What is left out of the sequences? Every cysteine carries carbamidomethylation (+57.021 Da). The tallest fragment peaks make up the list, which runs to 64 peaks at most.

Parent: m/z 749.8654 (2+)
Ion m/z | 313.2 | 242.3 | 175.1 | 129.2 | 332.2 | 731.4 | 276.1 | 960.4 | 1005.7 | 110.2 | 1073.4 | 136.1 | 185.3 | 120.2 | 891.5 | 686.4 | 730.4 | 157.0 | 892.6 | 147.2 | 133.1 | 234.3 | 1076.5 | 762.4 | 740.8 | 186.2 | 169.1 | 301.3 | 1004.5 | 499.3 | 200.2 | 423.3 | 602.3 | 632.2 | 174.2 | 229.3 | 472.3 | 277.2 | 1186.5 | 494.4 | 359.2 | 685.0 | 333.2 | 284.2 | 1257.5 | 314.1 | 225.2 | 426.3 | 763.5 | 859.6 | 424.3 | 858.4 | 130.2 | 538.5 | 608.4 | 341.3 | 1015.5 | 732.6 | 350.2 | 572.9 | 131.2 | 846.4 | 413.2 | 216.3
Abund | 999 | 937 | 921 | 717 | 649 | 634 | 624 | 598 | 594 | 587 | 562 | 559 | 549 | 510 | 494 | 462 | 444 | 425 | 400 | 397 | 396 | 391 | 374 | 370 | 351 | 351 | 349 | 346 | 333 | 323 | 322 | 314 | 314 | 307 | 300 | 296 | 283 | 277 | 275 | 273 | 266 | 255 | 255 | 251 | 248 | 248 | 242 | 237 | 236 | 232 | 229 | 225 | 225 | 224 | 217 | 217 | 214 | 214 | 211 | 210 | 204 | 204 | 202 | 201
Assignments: 175.1: y1 +R, 472.3: y3 +HC, 632.2: y4 +C, 731.4: y5 +V, 846.4: y6 +D, 960.4: y7 +N, 1073.4: y8 +L, 1186.5: y9 +I, 1257.5: y10 +A, 242.3: b2 +IQ, 313.2: b3 +A, 426.3: b4 +I, 157.0: y1-18, 225.2: b2-17, 740.8: prec-18^2, 110.2: imm H, 732.6: y5 isotope
What it could be:
- IQAILNDVCHCR | confident, 99%
PTMs: only the fixed ones
Precursor mass error: -1.2 ppm
Share of listed intensity explained: 33%
Bond coverage: 9 of 11
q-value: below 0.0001
Observed mass: 1497.716 Da
Order not fixed by the main ion series: I1-Q2, H10-C11

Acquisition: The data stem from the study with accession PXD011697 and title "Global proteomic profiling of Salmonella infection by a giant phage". Sample organism: Salmonella phage SPN3US. Experimental condition: material: cells; medium: M9CA medium with glucose. The proteins underwent trypsin digestion. Mass spectrometer used: Orbitrap Fusion Lumos. Fragment masses are of low resolution, good to about 0.5 m/z.